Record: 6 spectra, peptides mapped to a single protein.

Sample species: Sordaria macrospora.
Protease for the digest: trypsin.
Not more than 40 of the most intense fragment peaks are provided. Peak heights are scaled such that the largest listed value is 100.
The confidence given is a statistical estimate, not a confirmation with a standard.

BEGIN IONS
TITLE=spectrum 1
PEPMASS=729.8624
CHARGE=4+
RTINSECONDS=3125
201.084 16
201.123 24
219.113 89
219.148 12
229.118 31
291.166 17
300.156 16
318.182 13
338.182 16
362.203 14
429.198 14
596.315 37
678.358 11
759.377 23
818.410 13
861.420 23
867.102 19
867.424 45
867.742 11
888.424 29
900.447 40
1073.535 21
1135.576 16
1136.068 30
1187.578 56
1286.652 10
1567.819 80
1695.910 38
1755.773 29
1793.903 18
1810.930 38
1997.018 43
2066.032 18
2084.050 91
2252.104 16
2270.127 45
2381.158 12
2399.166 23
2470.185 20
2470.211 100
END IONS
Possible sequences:
#1 AFVEAEWSWDKPALVNGKEYPHASGK - 99%
Annotation: internal-VE-CO at 201.123, b2 at 219.113, internal-VE at 229.118, y3 at 291.166, internal-VEA at 300.156, b3 at 318.182, y4 at 362.203, internal-VEAE at 429.198, y6 at 596.315, y7 at 759.377, y8 at 888.424, y10 at 1073.535, y20 2+ at 1135.576, y11 at 1187.578, y12 at 1286.652, y15 at 1567.819, y16 at 1695.910, y17-NH3 at 1793.903, y17 at 1810.930, y18 at 1997.018, y19-H2O at 2066.032, y19 at 2084.050, y20-H2O at 2252.104, y20 at 2270.127, y21-H2O at 2381.158, y21 at 2399.166, y22 at 2470.211

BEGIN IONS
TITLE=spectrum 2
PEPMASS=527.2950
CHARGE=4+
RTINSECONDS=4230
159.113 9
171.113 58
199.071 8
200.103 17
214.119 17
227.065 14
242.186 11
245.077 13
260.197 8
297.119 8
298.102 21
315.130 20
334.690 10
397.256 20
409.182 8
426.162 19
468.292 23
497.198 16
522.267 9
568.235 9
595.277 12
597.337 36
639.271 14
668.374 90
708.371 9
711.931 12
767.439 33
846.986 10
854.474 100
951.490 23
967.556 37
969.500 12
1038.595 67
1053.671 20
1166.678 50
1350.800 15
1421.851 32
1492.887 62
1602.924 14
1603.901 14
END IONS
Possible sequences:
#1 AVEDAQAAALKAISVAEAHLK - 99%
Annotation: b2 at 171.113, internal-AQ at 200.103, internal-AAA at 214.119, internal-ED-H2O at 227.065, y2-H2O at 242.186, internal-ED at 245.077, y2 at 260.197, internal-DAQ at 315.130, y6 2+ at 334.690, y3 at 397.256, internal-AEAH at 409.182, y4 at 468.292, y5 at 597.337, y6 at 668.374, y7 at 767.439, y8 at 854.474, y9 at 967.556, y10 at 1038.595, y11 at 1166.678, y13 at 1350.800, y14 at 1421.851, y15 at 1492.887, y16-H2O at 1602.924, y16-NH3 at 1603.901

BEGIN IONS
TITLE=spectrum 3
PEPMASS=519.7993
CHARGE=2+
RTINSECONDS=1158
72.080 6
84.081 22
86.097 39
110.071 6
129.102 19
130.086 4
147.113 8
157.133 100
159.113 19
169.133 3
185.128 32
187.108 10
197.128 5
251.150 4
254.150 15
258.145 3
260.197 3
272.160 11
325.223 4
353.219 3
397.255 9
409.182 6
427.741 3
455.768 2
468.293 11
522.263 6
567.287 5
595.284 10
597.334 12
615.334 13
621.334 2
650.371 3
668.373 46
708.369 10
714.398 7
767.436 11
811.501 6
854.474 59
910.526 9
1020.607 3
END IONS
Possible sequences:
#1 AISVAEAHLK - 99%
Annotation: V immonium at 72.080, K-NH3 immonium at 84.081, L/I immonium at 86.097, H immonium at 110.071, y1-H2O at 129.102, y1-NH3 at 130.086, y1 at 147.113, a2 at 157.133, internal-SV-CO at 159.113, b2 at 185.128, internal-SV at 187.108, internal-HL at 251.150, b3-H2O at 254.150, internal-SVA at 258.145, y2 at 260.197, b3 at 272.160, b4-H2O at 353.219, y3 at 397.255, internal-AEAH at 409.182, y8 2+ at 427.741, y4 at 468.293, y5 at 597.334, y6 at 668.373, y7 at 767.436, y8 at 854.474

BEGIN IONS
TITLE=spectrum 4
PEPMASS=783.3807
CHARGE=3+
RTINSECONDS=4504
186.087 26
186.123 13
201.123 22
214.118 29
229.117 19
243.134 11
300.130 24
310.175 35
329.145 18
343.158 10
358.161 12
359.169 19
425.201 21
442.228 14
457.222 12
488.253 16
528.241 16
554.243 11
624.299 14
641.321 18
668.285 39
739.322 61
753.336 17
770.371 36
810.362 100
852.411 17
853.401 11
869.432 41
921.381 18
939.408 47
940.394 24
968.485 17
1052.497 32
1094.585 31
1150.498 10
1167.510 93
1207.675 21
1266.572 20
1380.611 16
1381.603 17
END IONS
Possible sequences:
#1 ANNLDIEVVNVDLEAANEDYK - 99%
Annotation: b2 at 186.087, internal-VN-CO at 186.123, internal-LD-CO at 201.123, internal-VN at 214.118, internal-LD at 229.117, internal-IE at 243.134, b3 at 300.130, y2 at 310.175, internal-NVD at 329.145, internal-NLD at 343.158, internal-DIE at 358.161, y3 at 425.201, internal-EVVN at 442.228, b5 at 528.241, y4 at 554.243, b6-NH3 at 624.299, b6 at 641.321, y5 at 668.285, y6 at 739.322, b7-NH3 at 753.336, b7 at 770.371, y7 at 810.362, b8-NH3 at 852.411, b8 at 869.432, y8-H2O at 921.381, y8 at 939.408, y9 at 1052.497, y10-NH3 at 1150.498, y10 at 1167.510, y11 at 1266.572, y12 at 1380.611, y12 isotope at 1381.603

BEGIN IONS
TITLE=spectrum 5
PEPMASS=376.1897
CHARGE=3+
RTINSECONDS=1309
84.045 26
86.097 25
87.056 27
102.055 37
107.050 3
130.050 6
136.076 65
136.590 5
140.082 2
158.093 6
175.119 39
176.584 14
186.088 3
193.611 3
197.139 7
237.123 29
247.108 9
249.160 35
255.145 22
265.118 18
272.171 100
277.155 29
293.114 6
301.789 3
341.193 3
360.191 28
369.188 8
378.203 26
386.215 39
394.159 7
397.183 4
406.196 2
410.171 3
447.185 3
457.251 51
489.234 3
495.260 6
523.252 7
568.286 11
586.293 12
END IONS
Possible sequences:
#1 LYTYEANPR - 99%
Annotation: E-H2O immonium at 84.045, L/I immonium at 86.097, N immonium at 87.056, E immonium at 102.055, Y immonium at 136.076, y2 2+ at 136.590, y1-NH3 at 158.093, y1 at 175.119, internal-AN at 186.088, y3 2+ at 193.611, internal-YT-CO at 237.123, internal-YT-H2O at 247.108, a2 at 249.160, y2-NH3 at 255.145, internal-YT at 265.118, y2 at 272.171, b2 at 277.155, internal-YE at 293.114, b3-H2O at 360.191, y3-NH3 at 369.188, b3 at 378.203, y3 at 386.215, internal-TYE at 394.159, y4 at 457.251, b4-H2O at 523.252, y5-H2O at 568.286, y5 at 586.293

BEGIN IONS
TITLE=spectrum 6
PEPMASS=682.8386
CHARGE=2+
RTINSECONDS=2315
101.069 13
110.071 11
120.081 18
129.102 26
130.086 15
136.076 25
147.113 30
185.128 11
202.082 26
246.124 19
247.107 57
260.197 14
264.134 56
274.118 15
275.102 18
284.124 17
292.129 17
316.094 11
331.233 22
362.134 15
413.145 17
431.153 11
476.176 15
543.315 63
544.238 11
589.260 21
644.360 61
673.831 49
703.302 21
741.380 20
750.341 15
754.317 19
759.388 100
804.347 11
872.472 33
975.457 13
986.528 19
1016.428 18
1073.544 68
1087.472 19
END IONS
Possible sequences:
#1 QYSNIDTPDALK - 99%
Annotation: a1 at 101.069, y1-H2O at 129.102, y1-NH3 at 130.086, Y immonium at 136.076, y1 at 147.113, internal-AL at 185.128, internal-SN at 202.082, y2 at 260.197, a2 at 264.134, b2-H2O at 274.118, b2-NH3 at 275.102, internal-PDA at 284.124, b2 at 292.129, y3 at 331.233, b3-NH3 at 362.134, b4-NH3 at 476.176, y5 at 543.315, b5-NH3 at 589.260, y6 at 644.360, precursor-H2O 2+ at 673.831, b6-H2O at 703.302, y7-H2O at 741.380, y7 at 759.388, b7-H2O at 804.347, y8 at 872.472, b9-H2O at 1016.428, y10 at 1073.544, b10-H2O at 1087.472

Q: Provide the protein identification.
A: Uncharacterized protein (SMACR_02671, A0A8S9A356).

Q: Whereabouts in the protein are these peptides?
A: LYTYEANPR (6-14), ANNLDIEVVNVDLEAANEDYK (24-44), AVEDAQAAALKAISVAEAHLK (125-145), AISVAEAHLK (136-145), QYSNIDTPDALK (263-274), AFVEAEWSWDKPALVNGKEYPHASGK (375-400).

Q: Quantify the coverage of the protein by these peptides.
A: Residue count: 89 covered of 403 total (22%).